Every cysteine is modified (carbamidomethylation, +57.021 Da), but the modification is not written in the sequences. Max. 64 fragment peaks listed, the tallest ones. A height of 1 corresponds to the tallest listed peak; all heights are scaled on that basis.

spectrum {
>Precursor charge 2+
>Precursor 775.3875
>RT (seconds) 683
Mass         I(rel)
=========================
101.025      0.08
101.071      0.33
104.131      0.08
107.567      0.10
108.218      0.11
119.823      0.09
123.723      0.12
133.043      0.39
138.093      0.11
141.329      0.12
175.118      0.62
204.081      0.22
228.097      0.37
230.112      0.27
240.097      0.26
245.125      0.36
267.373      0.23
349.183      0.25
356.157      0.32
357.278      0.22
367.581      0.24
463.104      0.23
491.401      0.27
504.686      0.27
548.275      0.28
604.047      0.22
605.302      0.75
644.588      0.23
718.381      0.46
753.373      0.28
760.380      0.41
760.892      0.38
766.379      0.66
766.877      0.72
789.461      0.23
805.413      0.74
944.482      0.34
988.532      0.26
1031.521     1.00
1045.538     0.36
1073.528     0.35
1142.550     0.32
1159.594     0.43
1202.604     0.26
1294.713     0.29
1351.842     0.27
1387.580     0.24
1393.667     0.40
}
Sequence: GSTQQSRSLGAQSSR
Estimated confidence: 99%
Runners-up: n/a
PTMs: none
Molecular formula: C59H104N24O25
Theoretical neutral mass: 1548.7604 Da
Precursor mass error: +0.0 ppm
Bond coverage: 7 of 14
Residues whose order the peaks leave open: G1-R7
Peaks accounted for:
imm Q 101.07
y1 175.12
b3-18 228.10
int(TQ) 230.11
y2-17 245.13
y3 349.18
b4-18 356.16
y5 548.28
y6 605.30
y7 718.38
precursor-18^2+ 766.38
precursor-17^2+ 766.88
y8 805.41
y9-17 944.48
y10-17 1031.52
a11 1045.54
b11 1073.53

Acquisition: Sample conditions: run type: standard. Fragmented by HCD. These are synthetic peptides, not a digest.